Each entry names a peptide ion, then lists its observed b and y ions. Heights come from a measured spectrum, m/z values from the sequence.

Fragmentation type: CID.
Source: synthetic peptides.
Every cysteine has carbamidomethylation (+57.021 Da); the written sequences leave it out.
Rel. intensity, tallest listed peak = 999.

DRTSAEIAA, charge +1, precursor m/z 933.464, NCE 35
531.25 20 b5
660.29 170 b6
773.38 40 b7
818.44 999 y8
844.42 80 b8

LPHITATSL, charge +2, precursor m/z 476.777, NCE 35
211.14 30 b2
219.13 779 y2
320.18 190 y3
348.20 80 b3
367.71 30 b7^2
391.22 100 y4
411.23 470 b8^2
420.23 160 y8^2
461.29 200 b4
492.27 150 y5
562.33 260 b5
605.35 60 y6
633.37 390 b6
734.42 999 b7
742.41 30 y7
821.45 829 b8
839.46 80 y8

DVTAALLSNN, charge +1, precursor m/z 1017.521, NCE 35
447.22 40 y4
458.22 60 b5
560.30 100 y5
571.31 330 b6
631.34 60 y6
684.39 999 b7
702.38 80 y7
771.42 490 b8
803.43 100 y8
885.47 200 b9
902.49 40 y9

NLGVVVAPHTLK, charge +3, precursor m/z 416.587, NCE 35
228.13 100 b2
285.16 20 b3
298.18 20 y5^2
333.70 20 y6^2
383.23 30 y7^2
384.22 40 b4
432.77 100 y8^2
482.30 40 y9^2
510.81 999 y10^2
567.36 20 y11^2
595.36 30 y5
666.39 30 y6
765.46 20 y7

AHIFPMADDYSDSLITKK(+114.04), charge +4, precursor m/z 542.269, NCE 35
261.16 50 y1
283.66 60 b5^2
302.19 90 y4^2
322.19 50 b3
335.86 80 y8^3
349.18 90 b6^2
358.74 30 y5^2
384.70 509 b7^2
389.25 50 y2
390.21 80 y9^3
402.25 30 y6^2
428.55 60 y10^3
442.21 190 b8^2
459.77 100 y7^2
466.90 250 y11^3
469.26 210 b4
490.30 559 y3
499.72 160 b9^2
503.28 689 y8^2
566.31 210 b5
581.26 170 b10^2
584.81 609 y9^2
603.38 200 y4
615.63 50 y15^3
624.77 100 b11^2
635.97 30 b17^3
642.33 509 y10^2
653.32 30 y16^3
682.28 40 b12^2
697.35 330 b6
699.84 509 y11^2
716.47 70 y5
725.80 60 b13^2
735.36 999 y12^2
768.39 150 b7
782.34 60 b14^2
800.88 20 y13^2
803.50 20 y6
849.41 10 y14^2
883.41 30 b8
998.44 70 b9

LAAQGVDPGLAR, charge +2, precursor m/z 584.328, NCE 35
175.12 10 y1
185.13 80 b2
246.16 60 y2
256.17 70 b3
384.22 220 b4
392.72 10 y8^2
416.26 10 y4
441.25 80 b5
456.75 210 y9^2
492.27 569 y10^2
513.31 999 y5
527.79 60 y11^2
540.31 270 b6
628.34 659 y6
655.34 440 b7
727.41 230 y7
784.43 869 y8
809.42 20 b9
912.49 100 y9
922.50 50 b10
983.53 80 y10
993.54 40 b11